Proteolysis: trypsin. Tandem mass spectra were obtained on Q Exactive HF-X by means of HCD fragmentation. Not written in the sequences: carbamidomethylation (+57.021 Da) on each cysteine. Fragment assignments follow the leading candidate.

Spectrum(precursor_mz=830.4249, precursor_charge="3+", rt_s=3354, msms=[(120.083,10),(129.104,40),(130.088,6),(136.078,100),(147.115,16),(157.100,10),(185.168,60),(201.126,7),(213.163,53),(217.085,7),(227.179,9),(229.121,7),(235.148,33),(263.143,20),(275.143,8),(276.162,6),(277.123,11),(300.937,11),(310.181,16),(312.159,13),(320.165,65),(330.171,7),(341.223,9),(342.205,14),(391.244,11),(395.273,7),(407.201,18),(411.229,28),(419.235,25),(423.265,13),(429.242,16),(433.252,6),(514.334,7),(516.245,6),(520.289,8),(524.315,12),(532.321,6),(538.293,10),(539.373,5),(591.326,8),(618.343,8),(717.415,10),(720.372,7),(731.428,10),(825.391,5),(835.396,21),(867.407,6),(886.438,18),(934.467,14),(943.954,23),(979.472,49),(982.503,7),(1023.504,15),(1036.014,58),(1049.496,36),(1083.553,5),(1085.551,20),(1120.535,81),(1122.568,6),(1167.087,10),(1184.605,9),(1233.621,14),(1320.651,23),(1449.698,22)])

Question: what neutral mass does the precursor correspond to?
Result 2488.253 Da; calc: (m/z − 1.00728) × 3.

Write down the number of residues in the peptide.
23 residues long.

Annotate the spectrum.
147.115 -> y1; 310.181 -> y2; 423.265 -> y3; 538.293 -> y4; 982.503 -> y8; 1083.553 -> y9; 1184.605 -> y10; 886.438 -> y16++; 943.954 -> y17++; 979.472 -> y18++; 1036.014 -> y19++; 1085.551 -> y20++; 1167.087 -> y21++; 157.100 -> b2; 320.165 -> b3; 419.235 -> b4; 532.321 -> b5; 130.088 -> y1-NH3; 520.289 -> y4-H2O; 129.104 -> a2; 185.168 -> int VL-CO; 201.126 -> int ID-CO; 213.163 -> int VL; 229.121 -> int ID; 235.148 -> int VY-CO; 263.143 -> int VY; 342.205 -> int IDL; 136.078 -> imm. Y

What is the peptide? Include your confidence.
GVYVLADSGEGEKTTAEMIDLYK (confident, 99%)

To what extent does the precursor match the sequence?
Calculated m/z 830.4087 implies an error of +19.5 ppm.

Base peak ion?
That's imm. Y at m/z 136.078, in other words the immonium ion of tyrosine.

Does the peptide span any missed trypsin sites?
Missed cleavage count: 1; located after K13.